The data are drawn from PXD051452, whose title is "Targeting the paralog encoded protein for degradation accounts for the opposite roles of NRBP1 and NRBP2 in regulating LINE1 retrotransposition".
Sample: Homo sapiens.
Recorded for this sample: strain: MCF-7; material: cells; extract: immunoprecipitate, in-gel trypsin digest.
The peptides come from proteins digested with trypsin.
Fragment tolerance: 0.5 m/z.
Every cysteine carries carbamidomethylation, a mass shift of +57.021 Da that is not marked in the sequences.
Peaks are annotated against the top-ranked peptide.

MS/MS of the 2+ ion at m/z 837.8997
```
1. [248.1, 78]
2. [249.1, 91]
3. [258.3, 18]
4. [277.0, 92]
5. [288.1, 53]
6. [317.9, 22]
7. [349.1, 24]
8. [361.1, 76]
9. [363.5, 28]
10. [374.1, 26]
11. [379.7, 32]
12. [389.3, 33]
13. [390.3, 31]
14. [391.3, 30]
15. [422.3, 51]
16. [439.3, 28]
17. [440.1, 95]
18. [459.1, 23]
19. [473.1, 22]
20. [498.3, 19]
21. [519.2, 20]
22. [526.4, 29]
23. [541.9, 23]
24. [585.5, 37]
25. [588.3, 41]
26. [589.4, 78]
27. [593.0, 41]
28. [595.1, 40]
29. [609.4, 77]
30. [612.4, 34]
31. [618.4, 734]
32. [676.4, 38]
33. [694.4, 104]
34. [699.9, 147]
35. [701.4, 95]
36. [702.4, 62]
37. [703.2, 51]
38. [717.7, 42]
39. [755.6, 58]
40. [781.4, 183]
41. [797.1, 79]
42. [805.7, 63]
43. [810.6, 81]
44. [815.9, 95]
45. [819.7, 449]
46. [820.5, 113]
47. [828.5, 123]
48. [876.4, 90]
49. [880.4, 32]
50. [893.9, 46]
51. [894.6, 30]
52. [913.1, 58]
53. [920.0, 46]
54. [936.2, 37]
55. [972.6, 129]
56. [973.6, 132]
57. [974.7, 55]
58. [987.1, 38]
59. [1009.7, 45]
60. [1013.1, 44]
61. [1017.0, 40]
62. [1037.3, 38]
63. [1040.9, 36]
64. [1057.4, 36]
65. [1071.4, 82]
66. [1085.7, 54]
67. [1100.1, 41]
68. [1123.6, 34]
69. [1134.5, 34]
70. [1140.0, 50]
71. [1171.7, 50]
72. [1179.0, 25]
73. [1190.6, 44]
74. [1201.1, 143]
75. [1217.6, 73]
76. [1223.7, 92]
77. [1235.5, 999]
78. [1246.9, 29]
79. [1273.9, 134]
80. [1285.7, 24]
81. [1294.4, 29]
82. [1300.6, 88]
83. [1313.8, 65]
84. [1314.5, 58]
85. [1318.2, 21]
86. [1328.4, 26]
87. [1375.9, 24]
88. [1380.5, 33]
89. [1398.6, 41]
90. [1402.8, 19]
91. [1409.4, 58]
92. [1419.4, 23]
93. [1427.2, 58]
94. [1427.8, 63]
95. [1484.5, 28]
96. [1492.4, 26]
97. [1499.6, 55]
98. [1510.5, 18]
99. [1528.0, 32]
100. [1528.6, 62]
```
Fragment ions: y2 248.1; a2 249.1; b2 277.0; b3 440.1; b4-H2O 519.2; y11²⁺ 618.4; y6 694.4; y12²⁺ 699.9; y7 781.4; b7-H2O 876.4; y8 880.4; y11-H2O 1217.6; y11 1235.5; b11 1314.5; y12-H2O 1380.5; y12 1398.6; b13 1528.6
Candidate: [+42.0106]-SFYPEEVSSM[+15.9949]VLTK
Match confidence: 80%
Observed mass: 1673.785 Da